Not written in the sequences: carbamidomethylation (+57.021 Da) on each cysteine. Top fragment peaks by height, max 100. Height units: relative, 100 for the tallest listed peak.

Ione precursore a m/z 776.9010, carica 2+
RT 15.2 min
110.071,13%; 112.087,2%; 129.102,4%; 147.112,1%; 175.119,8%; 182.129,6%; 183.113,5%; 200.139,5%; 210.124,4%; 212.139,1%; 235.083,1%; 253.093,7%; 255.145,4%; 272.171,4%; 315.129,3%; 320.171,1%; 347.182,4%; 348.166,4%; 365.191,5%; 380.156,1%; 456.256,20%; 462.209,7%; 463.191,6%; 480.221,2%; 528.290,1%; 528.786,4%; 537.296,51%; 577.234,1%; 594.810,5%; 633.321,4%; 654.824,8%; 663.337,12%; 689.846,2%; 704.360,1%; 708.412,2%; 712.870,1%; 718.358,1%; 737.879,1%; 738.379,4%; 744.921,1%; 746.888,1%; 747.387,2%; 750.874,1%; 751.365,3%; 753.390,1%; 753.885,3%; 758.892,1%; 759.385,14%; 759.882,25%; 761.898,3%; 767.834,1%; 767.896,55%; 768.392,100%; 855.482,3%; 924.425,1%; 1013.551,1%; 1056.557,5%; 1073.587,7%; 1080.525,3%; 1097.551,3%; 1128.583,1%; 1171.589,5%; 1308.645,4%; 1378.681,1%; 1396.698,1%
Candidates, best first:
1. QVHDNSFLRPSPR | 0.99
Modifications: none
Elemental formula: C67H105N23O20
Monoisotopic mass: 1551.7906 Da
Cleavages seen: 7 of 12
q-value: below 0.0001
Protein: Cell shape-determining protein MreB (mreB, B6EM87)
Position in protein: 97-109
Fragment matches: y1 +R = 175.119, y2 +P = 272.171, y4 +PS = 456.256, y9 = 1073.587, y9 2+ = 537.296, y10 2+ +D = 594.810, y11 2+ +H = 663.337, y12 2+ +V = 712.870, b3 +QVH = 365.191, b4 +D = 480.221, b9 = 1097.551, b12 +PSP = 1378.681, b12 2+ = 689.846, y2-NH3 = 255.145, y6-NH3 = 708.412, y7-NH3 = 855.482, y9-NH3 = 1056.557, y9-H2O 2+ = 528.290, y9-NH3 2+ = 528.786, y10-NH3 = 1171.589, y11-NH3 = 1308.645, y11-NH3 2+ = 654.824, y12-NH3 2+ = 704.360, b2-H2O = 210.124, b3-H2O = 347.182, b3-NH3 = 348.166, b4-H2O = 462.209, b4-NH3 = 463.191, b5-NH3 = 577.234, b8-NH3 = 924.425, b9-NH3 = 1080.525, a2 = 200.139, p-H2O 2+ = 767.896, p-NH3 2+ = 768.392, int. HD = 253.093, Imm-H = 110.071, Imm-R-NH3 = 112.087

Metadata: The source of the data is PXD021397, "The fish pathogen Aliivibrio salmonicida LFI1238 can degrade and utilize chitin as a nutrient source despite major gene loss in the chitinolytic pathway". The sample analysed here came from Aliivibrio salmonicida LFI1238. Experimental condition: strain: LFI1238; medium: minimal medium with 1% beta-chitin as sole carbon source; time: mid-exponential phase. Digestion enzyme: trypsin. Instrument and fragmentation method: Q Exactive, HCD.